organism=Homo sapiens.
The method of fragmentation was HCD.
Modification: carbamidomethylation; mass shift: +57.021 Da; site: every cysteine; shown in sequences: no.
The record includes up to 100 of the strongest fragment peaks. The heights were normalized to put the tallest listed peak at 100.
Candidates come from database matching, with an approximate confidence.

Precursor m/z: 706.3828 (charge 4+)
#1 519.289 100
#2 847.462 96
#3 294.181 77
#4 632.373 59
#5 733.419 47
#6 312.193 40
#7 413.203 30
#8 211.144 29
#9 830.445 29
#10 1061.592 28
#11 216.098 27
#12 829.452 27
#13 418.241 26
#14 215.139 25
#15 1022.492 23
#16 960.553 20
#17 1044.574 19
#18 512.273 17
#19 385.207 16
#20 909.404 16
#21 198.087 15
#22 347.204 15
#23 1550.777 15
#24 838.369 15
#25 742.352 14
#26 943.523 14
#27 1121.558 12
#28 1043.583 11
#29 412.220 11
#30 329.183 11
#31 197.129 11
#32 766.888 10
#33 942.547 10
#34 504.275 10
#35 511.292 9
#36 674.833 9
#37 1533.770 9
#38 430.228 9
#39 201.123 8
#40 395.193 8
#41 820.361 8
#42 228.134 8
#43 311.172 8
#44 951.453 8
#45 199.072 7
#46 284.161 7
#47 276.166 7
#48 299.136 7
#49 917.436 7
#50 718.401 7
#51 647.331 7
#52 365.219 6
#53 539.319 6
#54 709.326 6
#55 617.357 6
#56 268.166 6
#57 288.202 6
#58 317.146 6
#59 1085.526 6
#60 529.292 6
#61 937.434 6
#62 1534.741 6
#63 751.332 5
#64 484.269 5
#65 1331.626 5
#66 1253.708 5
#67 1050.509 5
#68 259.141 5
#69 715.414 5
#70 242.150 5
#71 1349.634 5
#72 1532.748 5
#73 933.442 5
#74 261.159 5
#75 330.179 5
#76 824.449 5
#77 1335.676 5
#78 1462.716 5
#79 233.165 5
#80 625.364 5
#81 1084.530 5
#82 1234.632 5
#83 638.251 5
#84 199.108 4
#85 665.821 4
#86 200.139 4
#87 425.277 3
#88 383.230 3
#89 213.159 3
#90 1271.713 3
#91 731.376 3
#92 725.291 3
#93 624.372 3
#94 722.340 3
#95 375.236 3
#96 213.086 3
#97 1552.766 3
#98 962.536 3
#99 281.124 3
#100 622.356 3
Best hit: QSTLVIAEHANDSLAPITLNTITAATR isolated at M+1 - fairly confident, 90%
Modified residues: none
Chemical formula: C121H205N35O42
Monoisotopic mass: 2820.4981 Da
Explained intensity: 77%
Backbone bonds with an ion: 15 of 26
Protein match: Electron transfer flavoprotein subunit alpha, mitochondrial (ETFA, P13804)
Protein positions: 20-46
Species: Homo sapiens
Residues the ladder does not order: Q1-S2, I6-N11, D12-A15, P16-I17, T26-R27
Ion assignments:
mz,ion
197.129,internal TL-H2O
198.087,b_2-H2O
199.072,b_2-NH3
200.139,internal LN-CO
201.123,internal SL
211.144,internal PI
213.159,internal LV
215.139,internal TL
216.098,b_2
228.134,internal LN
259.141,y_2-NH3
276.166,y_2
294.181,internal PIT-H2O
299.136,b_3-H2O
311.172,internal TLN-H2O
312.193,internal PIT
317.146,b_3
329.183,internal TLN
330.179,y_3-NH3
347.204,y_3
383.230,internal APIT
412.220,b_4-H2O
413.203,b_4-NH3
418.241,y_4
425.277,internal PITL
430.228,b_4
511.292,b_5-H2O
512.273,b_5-NH3
519.289,y_5
529.292,b_5
539.319,internal PITLN
624.372,b_6-H2O
625.364,b_6-NH3
632.373,y_6
674.833,b_13-H2O++
715.414,y_7-H2O
731.376,b_14-H2O++
733.419,y_7
766.888,b_15-H2O++
824.449,b_8-H2O
829.452,y_16++
830.445,y_8-NH3
847.462,y_8
942.547,y_9-H2O
943.523,y_9-NH3
960.553,y_9
1043.583,y_10-H2O
1044.574,y_10-NH3
1061.592,y_10
1253.708,y_12-H2O
1271.713,y_12
1349.634,b_13-NH3
1462.716,b_14-NH3
1532.748,b_15-H2O
1533.770,b_15-NH3
1550.777,b_15